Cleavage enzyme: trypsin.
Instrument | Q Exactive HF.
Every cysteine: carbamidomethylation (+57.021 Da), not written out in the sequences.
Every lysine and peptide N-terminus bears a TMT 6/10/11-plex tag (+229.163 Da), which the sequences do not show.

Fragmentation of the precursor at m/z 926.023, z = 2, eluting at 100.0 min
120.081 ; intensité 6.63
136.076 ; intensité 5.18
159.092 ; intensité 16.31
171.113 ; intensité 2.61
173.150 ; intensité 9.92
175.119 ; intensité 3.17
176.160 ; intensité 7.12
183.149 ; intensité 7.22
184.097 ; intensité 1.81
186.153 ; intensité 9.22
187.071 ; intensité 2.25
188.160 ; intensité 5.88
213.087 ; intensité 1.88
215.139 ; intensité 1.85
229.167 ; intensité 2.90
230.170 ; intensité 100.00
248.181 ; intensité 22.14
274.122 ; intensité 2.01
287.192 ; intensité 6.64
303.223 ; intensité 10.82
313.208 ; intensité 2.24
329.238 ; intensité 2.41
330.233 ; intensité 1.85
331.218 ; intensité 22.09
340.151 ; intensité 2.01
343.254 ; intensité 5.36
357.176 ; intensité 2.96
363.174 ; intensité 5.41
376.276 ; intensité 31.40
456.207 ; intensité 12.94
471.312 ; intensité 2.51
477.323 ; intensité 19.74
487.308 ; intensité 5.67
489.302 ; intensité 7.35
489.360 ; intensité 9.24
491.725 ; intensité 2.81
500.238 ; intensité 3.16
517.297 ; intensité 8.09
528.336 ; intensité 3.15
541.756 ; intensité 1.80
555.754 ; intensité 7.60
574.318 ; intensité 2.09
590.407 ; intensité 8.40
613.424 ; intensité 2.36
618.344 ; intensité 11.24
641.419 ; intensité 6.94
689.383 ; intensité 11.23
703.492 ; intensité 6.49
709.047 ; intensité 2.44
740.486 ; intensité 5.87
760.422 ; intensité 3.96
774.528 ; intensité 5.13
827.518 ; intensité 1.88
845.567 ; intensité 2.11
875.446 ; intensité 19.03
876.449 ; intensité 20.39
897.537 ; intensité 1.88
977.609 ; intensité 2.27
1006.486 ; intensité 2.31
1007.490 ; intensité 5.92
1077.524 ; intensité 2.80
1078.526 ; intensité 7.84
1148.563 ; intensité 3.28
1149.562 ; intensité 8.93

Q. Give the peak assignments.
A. 376.276 = y1 | 477.323 = y2 | 590.407 = y3 | 703.492 = y4 | 774.528 = y5 | 845.567 = y6 | 331.218 = b1 | 517.297 = b2 | 618.344 = b3 | 689.383 = b4 | 760.422 = b5 | 875.446 = b6 | 1006.486 = b7 | 1077.524 = b8 | 1148.563 = b9 | 303.223 = a1 | 489.302 = a2 | 274.122 = MAA internal | 159.092 = immonium W | 230.170 = tag ion | 876.449 = b6 isotope

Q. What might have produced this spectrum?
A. TWTAADMAALITK (99%)

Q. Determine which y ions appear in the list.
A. y1, y2, y3, y4, y5 and y6.

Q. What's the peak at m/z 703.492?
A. That peak, m/z 703.492, is y4: the last 4 residues (LITK), charge 1+.